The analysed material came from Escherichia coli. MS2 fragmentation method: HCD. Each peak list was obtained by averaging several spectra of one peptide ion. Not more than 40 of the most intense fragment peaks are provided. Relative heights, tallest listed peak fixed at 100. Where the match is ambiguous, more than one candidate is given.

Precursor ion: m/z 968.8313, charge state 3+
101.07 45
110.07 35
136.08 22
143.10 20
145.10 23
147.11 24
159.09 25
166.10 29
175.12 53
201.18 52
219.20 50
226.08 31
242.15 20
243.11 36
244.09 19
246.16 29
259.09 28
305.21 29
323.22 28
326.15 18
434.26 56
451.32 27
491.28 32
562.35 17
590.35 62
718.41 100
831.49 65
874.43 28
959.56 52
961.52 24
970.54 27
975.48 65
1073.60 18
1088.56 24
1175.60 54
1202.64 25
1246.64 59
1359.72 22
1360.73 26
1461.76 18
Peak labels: y1 +R = 175.12; y6 = 874.43; y7 +T = 975.48; y8 +I = 1088.56; y9 +S = 1175.60; y10 +A = 1246.64; y11 +L = 1359.72; b1 +(itraq8)-E = 434.26; b2 +G = 491.28; b3 +V = 590.35; b4 +Q = 718.41; b5 +I = 831.49; b6 +Q = 959.56; b7 +N = 1073.60; b8 +E = 1202.64; a3 = 562.35; internal NE-H2O = 226.08; internal QI = 242.15; internal QN = 243.11; internal NE = 244.09; imm. Q = 101.07; imm. Y = 136.08; cleaved tag = 305.21; y11 M+1 = 1360.73
Proposed sequence: (itraq8)-EGVQIQNENQTLASITFQNYFR (confident, 99%)
Modifications: an iTRAQ 8-plex tag on the N-terminus; Molecular formula: C121[13C]7H198N35[15N]O41; Calculated mass: 2903.4720 Da; Share of listed intensity explained: 68%; Backbone bonds with an ion: 15 of 21